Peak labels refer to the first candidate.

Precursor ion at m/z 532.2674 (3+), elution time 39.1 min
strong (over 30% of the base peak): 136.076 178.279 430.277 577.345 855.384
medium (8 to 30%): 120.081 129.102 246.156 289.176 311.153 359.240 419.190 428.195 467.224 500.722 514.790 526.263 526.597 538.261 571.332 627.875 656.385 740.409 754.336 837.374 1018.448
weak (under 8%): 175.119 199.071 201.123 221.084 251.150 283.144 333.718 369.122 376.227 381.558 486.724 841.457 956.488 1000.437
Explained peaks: {"y1+ +R": 175.119, "y2+ +A": 246.156, "y3+ +I": 359.240, "y4+ +A": 430.277, "y5+ +F": 577.345, "y5++": 289.176, "y6+ +Y": 740.409, "y7+ +T": 841.457, "y8+ +D": 956.488, "b2+ +HL": 251.150, "b4+ +TD": 467.224, "b5+ +A": 538.261, "b7+ +TD": 754.336, "b8+ +T": 855.384, "b8++": 428.195, "b9+ +Y": 1018.448, "b6-H2O++": 311.153, "b8-H2O+": 837.374, "b8-H2O++": 419.190, "b9-H2O+": 1000.437, "b9-H2O++": 500.722, "p-H2O+++": 526.263, "immonium F": 120.081, "immonium Y": 136.076, "p-H2O+++ isotope": 526.597}
First choice: HLTDATDTYFAIAR [very strong, 99%]
Modified residues: none
Chemical formula: C71H107N19O23
Theoretical neutral mass: 1593.7787 Da
Bonds covered: 11 of 13
Source protein: 5-methyltetrahydropteroyltriglutamate--homocysteine methyltransferase (metE, P80877)
Observed mass: 1593.780 Da
Residues whose order the peaks leave open: H1-L2, T3-D4

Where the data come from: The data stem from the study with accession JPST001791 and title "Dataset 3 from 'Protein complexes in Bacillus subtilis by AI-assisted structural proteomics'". Taxon: Bacillus subtilis subsp. subtilis str. 168. The sample: strain: 168; material: cells, soluble proteome; treatment: in-cell crosslinking with DSSO; extract: crosslinked peptides enriched by cation exchange and size exclusion chromatography. Peptides were produced with trypsin as the protease. MS/MS acquired on Orbitrap Fusion Lumos.